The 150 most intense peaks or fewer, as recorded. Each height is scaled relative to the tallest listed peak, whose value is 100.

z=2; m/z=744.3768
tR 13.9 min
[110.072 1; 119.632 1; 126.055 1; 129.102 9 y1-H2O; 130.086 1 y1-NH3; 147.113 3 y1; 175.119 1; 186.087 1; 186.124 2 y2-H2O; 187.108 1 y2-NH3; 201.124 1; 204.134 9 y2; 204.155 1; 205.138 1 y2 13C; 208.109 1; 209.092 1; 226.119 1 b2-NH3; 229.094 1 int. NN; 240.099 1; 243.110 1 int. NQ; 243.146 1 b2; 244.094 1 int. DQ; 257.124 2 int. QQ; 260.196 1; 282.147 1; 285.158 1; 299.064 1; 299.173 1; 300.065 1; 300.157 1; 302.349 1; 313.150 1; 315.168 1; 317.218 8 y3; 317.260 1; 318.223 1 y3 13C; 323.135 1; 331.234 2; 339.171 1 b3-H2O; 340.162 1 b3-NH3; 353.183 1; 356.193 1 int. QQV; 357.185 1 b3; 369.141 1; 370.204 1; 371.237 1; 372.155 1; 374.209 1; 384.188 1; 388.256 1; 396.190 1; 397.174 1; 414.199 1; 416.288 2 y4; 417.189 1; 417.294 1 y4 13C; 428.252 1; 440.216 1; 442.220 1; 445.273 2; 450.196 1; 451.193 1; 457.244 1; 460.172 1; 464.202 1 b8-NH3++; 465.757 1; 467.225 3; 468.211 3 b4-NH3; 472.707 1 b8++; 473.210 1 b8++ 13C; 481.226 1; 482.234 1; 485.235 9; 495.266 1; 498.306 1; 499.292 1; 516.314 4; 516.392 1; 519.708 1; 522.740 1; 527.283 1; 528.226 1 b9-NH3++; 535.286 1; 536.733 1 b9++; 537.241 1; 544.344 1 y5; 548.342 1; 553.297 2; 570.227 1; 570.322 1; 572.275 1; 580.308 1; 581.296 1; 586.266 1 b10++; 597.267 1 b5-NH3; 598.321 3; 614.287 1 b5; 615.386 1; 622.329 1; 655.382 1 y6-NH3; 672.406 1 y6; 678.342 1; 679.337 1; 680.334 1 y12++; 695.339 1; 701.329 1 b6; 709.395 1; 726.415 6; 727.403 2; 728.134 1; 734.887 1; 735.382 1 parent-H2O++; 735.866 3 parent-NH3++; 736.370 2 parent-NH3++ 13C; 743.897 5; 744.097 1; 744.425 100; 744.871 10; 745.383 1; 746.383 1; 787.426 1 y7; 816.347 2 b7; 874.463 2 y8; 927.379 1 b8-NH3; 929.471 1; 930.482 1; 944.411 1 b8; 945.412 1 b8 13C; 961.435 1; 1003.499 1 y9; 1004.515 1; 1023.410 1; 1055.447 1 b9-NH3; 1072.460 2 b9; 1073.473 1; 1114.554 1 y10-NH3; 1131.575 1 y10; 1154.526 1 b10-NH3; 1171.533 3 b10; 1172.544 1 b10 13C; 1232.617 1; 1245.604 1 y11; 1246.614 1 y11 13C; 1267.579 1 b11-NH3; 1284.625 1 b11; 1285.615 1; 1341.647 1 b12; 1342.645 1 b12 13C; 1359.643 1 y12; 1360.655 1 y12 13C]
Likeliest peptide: KNNQESDQQVLGK, very high, 99%
Chemical formula: C60H102N20O24
Backbone bonds with an ion: 12 of 12
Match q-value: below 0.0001

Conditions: The sample originates from Giardia duodenalis assemblage B. Experimental condition: strain: WBC6; material: trophozoites; genotype: wild type (untransfected); medium: modified TYI-S-33. enzyme=trypsin. Instrument = Q Exactive HF; fragmentation = HCD.